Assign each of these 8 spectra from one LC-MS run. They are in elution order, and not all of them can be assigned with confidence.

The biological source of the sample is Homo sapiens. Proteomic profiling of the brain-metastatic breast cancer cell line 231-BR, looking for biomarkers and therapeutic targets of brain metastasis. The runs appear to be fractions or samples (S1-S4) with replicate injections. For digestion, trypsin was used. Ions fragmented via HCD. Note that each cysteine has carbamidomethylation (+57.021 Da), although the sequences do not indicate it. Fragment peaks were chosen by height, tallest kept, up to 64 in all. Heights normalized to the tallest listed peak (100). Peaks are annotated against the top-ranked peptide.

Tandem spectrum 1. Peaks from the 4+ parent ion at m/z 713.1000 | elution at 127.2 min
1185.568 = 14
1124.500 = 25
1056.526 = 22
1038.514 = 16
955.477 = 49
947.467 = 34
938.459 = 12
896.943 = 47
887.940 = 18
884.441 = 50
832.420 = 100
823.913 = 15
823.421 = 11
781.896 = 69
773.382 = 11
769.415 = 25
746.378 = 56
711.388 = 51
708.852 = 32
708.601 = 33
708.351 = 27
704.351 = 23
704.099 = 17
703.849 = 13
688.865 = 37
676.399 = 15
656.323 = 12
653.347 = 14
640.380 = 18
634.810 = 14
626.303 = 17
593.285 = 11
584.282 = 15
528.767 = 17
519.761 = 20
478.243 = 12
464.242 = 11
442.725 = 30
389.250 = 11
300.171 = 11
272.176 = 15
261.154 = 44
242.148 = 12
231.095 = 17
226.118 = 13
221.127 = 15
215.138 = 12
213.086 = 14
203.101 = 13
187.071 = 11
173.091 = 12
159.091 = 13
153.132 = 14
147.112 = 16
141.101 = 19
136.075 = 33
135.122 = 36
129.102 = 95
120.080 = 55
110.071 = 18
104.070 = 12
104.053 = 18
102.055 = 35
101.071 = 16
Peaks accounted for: 101.071 -> immonium Q, 102.055 -> immonium E, 104.053 -> immonium M, 129.102 -> y(1)-H2O, 147.112 -> y(1), 173.091 -> internal-AT, 187.071 -> internal-DA, 203.101 -> internal-TE-CO, 213.086 -> internal-TE-H2O, 231.095 -> internal-TE, 242.148 -> b(2), 261.154 -> y(2), 389.250 -> y(3), 442.725 -> b(7)++, 478.243 -> b(8)++, 519.761 -> b(9)-H2O++, 528.767 -> b(9)++, 584.282 -> b(10)-H2O++, 593.285 -> b(10)++, 634.810 -> b(11)-H2O++, 640.380 -> b(5), 653.347 -> y(11)++, 676.399 -> y(6), 688.865 -> y(12)++, 708.351 -> prec-H2O++++, 708.601 -> prec-NH3++++, 708.852 -> prec-NH3++++ M+1, 746.378 -> y(13)++, 769.415 -> b(6), 773.382 -> y(14)-NH3++, 781.896 -> y(14)++, 823.421 -> y(15)-H2O++, 823.913 -> y(15)-NH3++, 832.420 -> y(15)++, 884.441 -> b(7), 887.940 -> y(16)-H2O++, 896.943 -> y(16)++, 938.459 -> b(8)-NH3, 947.467 -> y(17)++, 955.477 -> b(8), 1038.514 -> b(9)-H2O, 1056.526 -> b(9), 1185.568 -> b(10)
Match: LQRELEDATETADAMNREVSSLKNK as its M+1 isotope (confidence 90%)

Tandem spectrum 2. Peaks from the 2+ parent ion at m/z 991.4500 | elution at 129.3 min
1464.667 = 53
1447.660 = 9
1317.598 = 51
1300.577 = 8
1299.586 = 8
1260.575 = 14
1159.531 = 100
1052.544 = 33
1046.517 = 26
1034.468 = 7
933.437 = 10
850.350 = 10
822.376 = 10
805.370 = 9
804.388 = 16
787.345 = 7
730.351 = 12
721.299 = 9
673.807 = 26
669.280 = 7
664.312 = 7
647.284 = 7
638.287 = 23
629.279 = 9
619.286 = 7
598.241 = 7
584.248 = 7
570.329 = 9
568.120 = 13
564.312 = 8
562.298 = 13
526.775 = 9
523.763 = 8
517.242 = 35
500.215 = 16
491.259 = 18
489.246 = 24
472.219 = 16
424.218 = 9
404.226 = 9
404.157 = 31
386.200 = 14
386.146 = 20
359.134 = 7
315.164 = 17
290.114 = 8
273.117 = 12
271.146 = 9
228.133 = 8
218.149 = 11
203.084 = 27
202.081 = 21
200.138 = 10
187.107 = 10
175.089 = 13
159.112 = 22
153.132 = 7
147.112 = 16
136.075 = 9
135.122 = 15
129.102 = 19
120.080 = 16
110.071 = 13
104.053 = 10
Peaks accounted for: 104.053 -> immonium M, 120.080 -> immonium F, 129.102 -> y(1)-H2O, 147.112 -> y(1), 175.089 -> a(2), 200.138 -> y(2)-H2O, 202.081 -> internal-SN, 203.084 -> b(2), 218.149 -> y(2), 228.133 -> internal-NI, 273.117 -> internal-ASN, 290.114 -> b(3), 315.164 -> internal-SNI, 386.146 -> b(4)-H2O, 386.200 -> internal-ASNI, 404.157 -> b(4), 404.226 -> y(3), 489.246 -> a(5), 491.259 -> y(4), 500.215 -> b(5)-NH3, 517.242 -> b(5), 562.298 -> y(5), 598.241 -> internal-PEENQ, 647.284 -> b(6)-NH3, 664.312 -> b(6), 669.280 -> internal-PEENQA, 804.388 -> y(7), 822.376 -> b(8), 933.437 -> y(8), 1159.531 -> y(10), 1260.575 -> y(11), 1299.586 -> y(12)-H2O, 1300.577 -> y(12)-NH3, 1317.598 -> y(12), 1464.667 -> y(13)
Match: MASNIFGTPEENQASWAK as its M+1 isotope (confidence 90%)

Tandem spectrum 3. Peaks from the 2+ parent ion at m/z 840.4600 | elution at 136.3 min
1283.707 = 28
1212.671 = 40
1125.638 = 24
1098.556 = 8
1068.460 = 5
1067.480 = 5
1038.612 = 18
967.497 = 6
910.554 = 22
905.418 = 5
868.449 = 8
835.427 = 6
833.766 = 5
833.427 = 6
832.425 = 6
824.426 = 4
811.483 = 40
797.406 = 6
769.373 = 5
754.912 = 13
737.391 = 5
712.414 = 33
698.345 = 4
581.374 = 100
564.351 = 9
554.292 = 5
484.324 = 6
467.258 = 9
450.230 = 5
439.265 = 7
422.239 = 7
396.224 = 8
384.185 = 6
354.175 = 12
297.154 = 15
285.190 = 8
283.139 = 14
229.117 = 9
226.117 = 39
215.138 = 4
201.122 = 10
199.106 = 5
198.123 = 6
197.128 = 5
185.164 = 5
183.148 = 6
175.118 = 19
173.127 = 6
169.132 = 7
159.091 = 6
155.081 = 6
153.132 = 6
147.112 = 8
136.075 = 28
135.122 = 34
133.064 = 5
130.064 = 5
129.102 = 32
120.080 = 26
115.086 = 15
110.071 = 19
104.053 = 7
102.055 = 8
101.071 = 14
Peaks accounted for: 101.071 -> immonium Q, 104.053 -> immonium M, 155.081 -> internal-GP, 175.118 -> y(1), 198.123 -> internal-PQ-CO, 226.117 -> internal-PQ, 283.139 -> internal-GPQ, 297.154 -> internal-PQA, 354.175 -> internal-GPQA, 384.185 -> internal-PQAS, 396.224 -> b(4), 439.265 -> a(5), 450.230 -> b(5)-NH3, 467.258 -> b(5), 484.324 -> y(4), 554.292 -> b(6), 564.351 -> y(5)-NH3, 581.374 -> y(5), 712.414 -> y(6), 754.912 -> y(14)++, 769.373 -> b(8), 811.483 -> y(7), 868.449 -> b(9), 910.554 -> y(8), 1038.612 -> y(9), 1098.556 -> b(11), 1125.638 -> y(10), 1212.671 -> y(11), 1283.707 -> y(12)
Match: LGPQASSQVVMPPLVR as its M+1 isotope (confidence 90%)

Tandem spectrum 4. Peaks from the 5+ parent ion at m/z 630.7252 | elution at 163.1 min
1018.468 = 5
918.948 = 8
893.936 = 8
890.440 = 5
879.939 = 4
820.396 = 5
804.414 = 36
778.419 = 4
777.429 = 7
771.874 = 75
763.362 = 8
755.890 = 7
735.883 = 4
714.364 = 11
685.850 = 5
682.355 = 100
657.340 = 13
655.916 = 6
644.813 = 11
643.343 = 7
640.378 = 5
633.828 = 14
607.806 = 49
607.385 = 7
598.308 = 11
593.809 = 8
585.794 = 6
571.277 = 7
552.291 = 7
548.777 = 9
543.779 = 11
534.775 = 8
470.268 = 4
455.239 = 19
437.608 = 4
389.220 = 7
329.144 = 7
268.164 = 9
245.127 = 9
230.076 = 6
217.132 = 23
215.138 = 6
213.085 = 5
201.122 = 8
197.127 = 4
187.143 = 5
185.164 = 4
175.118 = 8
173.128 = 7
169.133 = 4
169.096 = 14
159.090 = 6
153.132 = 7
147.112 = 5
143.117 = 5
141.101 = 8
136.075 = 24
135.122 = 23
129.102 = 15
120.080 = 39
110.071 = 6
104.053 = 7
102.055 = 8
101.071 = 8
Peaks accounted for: 101.071 -> immonium Q, 102.055 -> immonium E, 120.080 -> immonium F, 141.101 -> internal-PA-CO, 169.096 -> internal-PA, 175.118 -> y(1), 213.085 -> internal-DP, 217.132 -> internal-PF-CO, 230.076 -> internal-GGD, 245.127 -> internal-PF, 268.164 -> internal-PAV, 329.144 -> internal-VGGD, 389.220 -> y(6)++, 455.239 -> y(12)+++, 534.775 -> b(9)-H2O++, 543.779 -> b(9)++, 548.777 -> y(9)++, 598.308 -> y(10)++, 607.806 -> b(10)++, 633.828 -> y(11)++, 657.340 -> b(11)++, 682.355 -> y(12)++, 685.850 -> b(12)++, 714.364 -> b(13)++, 755.890 -> y(13)++, 763.362 -> b(14)-NH3++, 771.874 -> b(14)++, 777.429 -> y(6), 804.414 -> y(14)++, 820.396 -> b(15)++, 890.440 -> y(16)++, 893.936 -> b(16)++, 918.948 -> y(17)++
Match: REVRVEESTQVGGDPFPAVFGDFLGRER (confidence 90%)

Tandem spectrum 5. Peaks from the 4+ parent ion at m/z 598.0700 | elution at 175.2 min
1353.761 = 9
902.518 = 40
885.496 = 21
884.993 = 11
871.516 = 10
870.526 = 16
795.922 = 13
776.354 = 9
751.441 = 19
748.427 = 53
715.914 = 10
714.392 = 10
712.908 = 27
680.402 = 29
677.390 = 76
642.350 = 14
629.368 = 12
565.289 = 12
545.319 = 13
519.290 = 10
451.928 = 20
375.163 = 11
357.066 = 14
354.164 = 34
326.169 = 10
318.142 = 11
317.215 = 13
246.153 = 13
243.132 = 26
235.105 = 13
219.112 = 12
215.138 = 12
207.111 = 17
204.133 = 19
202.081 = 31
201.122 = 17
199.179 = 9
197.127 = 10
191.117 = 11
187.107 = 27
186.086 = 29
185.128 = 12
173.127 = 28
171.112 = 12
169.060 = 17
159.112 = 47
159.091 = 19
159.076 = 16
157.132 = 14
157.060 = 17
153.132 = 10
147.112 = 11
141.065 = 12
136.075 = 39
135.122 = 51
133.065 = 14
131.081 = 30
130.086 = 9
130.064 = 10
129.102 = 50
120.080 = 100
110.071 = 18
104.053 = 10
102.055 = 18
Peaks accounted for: 110.071 -> immonium H, 120.080 -> immonium F, 129.102 -> y(1)-H2O, 130.086 -> y(1)-NH3, 147.112 -> y(1), 159.091 -> immonium W, 159.112 -> y(3)++, 169.060 -> b(2)-NH3, 186.086 -> b(2), 187.107 -> y(2)-NH3, 204.133 -> y(2), 317.215 -> y(3), 451.928 -> y(11)+++, 677.390 -> y(11)++, 712.908 -> y(12)++, 748.427 -> y(13)++, 776.354 -> b(8)-H2O, 870.526 -> y(7), 884.993 -> y(16)++, 885.496 -> y(16)++ M+1, 1353.761 -> y(11)
Match: ANSFTVSSVAAPSWLHRFIIGK as its M+1 isotope (confidence 90%)

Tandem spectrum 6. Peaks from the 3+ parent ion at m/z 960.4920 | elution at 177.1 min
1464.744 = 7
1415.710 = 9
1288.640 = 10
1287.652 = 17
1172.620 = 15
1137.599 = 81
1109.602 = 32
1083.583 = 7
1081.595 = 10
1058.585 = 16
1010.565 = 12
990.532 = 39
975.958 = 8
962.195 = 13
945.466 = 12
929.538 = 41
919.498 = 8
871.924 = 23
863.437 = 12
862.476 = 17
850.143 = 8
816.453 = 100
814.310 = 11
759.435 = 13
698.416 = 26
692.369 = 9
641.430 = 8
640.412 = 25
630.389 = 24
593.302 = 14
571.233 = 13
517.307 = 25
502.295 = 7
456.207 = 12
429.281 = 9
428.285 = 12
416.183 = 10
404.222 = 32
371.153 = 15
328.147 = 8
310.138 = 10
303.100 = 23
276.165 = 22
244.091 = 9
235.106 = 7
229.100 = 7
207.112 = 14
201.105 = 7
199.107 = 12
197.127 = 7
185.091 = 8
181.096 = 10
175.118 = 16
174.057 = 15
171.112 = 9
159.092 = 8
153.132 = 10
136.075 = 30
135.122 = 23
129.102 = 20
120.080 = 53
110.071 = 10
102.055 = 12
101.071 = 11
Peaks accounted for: 101.071 -> immonium Q, 102.055 -> immonium E, 120.080 -> immonium F, 136.075 -> immonium Y, 171.112 -> internal-GI, 175.118 -> y(1), 181.096 -> internal-PT-H2O, 199.107 -> internal-PT, 207.112 -> a(2), 235.106 -> b(2), 244.091 -> internal-QD, 276.165 -> y(2), 310.138 -> internal-PTE-H2O, 328.147 -> internal-PTE, 404.222 -> y(3), 456.207 -> internal-PTEQ, 517.307 -> y(4), 571.233 -> internal-PTEQD, 593.302 -> b(5), 630.389 -> y(5), 692.369 -> b(6), 759.435 -> y(6), 816.453 -> y(7), 862.476 -> b(8), 871.924 -> y(15)++, 919.498 -> b(9), 929.538 -> y(8), 945.466 -> y(16)++, 975.958 -> b(18)++, 990.532 -> b(10), 1058.585 -> y(9), 1109.602 -> a(11), 1137.599 -> b(11), 1172.620 -> y(10), 1287.652 -> y(11), 1415.710 -> y(12), 1464.744 -> b(14)
Match: AYTTRVGIGAFPTEQDNEIGELLQTR (confidence 99%)

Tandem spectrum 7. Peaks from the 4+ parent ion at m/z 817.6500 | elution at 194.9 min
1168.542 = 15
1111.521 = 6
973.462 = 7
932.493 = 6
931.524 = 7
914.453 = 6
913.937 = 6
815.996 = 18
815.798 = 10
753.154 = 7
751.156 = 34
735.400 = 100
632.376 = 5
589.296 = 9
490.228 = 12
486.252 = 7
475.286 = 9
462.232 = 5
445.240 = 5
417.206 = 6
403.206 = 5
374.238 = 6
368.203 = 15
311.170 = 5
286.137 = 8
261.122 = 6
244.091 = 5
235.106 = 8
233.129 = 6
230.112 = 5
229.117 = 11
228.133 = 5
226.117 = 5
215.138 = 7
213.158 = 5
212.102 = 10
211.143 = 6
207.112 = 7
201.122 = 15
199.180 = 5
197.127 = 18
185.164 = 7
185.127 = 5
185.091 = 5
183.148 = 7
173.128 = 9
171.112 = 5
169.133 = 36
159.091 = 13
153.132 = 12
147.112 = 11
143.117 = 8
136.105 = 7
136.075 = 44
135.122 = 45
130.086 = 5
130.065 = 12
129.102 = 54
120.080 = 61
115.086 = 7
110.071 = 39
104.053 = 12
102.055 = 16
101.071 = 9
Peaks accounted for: 102.055 -> immonium E, 120.080 -> immonium F, 129.102 -> y(1)-H2O, 130.086 -> y(1)-NH3, 136.075 -> immonium Y, 147.112 -> y(1), 201.122 -> a(2), 212.102 -> internal-TGA-H2O, 228.133 -> internal-GAV, 229.117 -> b(2), 230.112 -> internal-TGA, 311.170 -> internal-NPV, 368.203 -> y(7)++, 374.238 -> y(4), 417.206 -> b(7)++, 475.286 -> y(5), 486.252 -> b(4), 490.228 -> internal-PYTGA, 589.296 -> internal-PYTGAV, 735.400 -> y(7), 914.453 -> b(8)-H2O, 931.524 -> y(9), 973.462 -> b(16)++, 1111.521 -> b(18)++, 1168.542 -> b(19)++
Match: LDKESYPVFYLFRDGDFENPVPYTGAVK as its M+1 isotope (confidence 80%); else LDKESYPVFYLFRDGDFEN[Deamidated]PVPYTGAVK (confidence 5%)
A deamidated peptide is hard to tell from a heavier isotope of the unmodified one.

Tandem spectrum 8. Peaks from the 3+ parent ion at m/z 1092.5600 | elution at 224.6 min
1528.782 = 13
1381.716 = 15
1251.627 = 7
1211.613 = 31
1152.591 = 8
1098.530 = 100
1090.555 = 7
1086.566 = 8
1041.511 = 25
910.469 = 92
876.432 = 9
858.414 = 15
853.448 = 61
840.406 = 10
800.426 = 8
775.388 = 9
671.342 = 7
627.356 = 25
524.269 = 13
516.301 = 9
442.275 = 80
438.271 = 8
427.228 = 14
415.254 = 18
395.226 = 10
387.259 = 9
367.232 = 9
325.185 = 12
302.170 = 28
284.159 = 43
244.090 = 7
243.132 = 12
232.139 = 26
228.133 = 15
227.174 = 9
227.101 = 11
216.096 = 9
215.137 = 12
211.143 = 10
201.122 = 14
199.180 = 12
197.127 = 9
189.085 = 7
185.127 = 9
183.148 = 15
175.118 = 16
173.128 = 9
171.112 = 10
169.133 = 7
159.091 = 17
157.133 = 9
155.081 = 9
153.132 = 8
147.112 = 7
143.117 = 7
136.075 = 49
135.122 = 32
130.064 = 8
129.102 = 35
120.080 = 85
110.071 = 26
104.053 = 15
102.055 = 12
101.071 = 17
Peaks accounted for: 101.071 -> immonium Q, 102.055 -> immonium E, 104.053 -> immonium M, 120.080 -> immonium F, 143.117 -> internal-GL-CO, 155.081 -> internal-GP, 171.112 -> internal-GL, 175.118 -> y(1), 183.148 -> internal-PI-CO, 189.085 -> b(2), 197.127 -> internal-TL-H2O, 199.180 -> internal-LI-CO, 211.143 -> internal-PI, 215.137 -> internal-TL, 216.096 -> internal-NT, 227.101 -> internal-PE, 227.174 -> internal-LI, 228.133 -> internal-IN, 232.139 -> y(2), 284.159 -> b(3)-H2O, 302.170 -> b(3), 325.185 -> internal-PIN, 387.259 -> a(4), 415.254 -> b(4), 427.228 -> y(8)++, 438.271 -> internal-PINL, 442.275 -> y(4), 516.301 -> b(5), 627.356 -> y(6), 853.448 -> y(8), 858.414 -> b(9)-H2O, 876.432 -> b(9), 910.469 -> y(9), 1041.511 -> y(10), 1086.566 -> b(11), 1098.530 -> y(11), 1211.613 -> y(12), 1381.716 -> y(14), 1528.782 -> y(15)
Match: STLITDGSTPINLFNTAFGLLGMGPEGQPLGR as its M+1 isotope (confidence 75%); else STLITDGSTPINLFN[Deamidated]TAFGLLGMGPEGQPLGR (confidence 5%); else STLITDGSTPIN[Deamidated]LFNTAFGLLGMGPEGQPLGR (confidence 5%)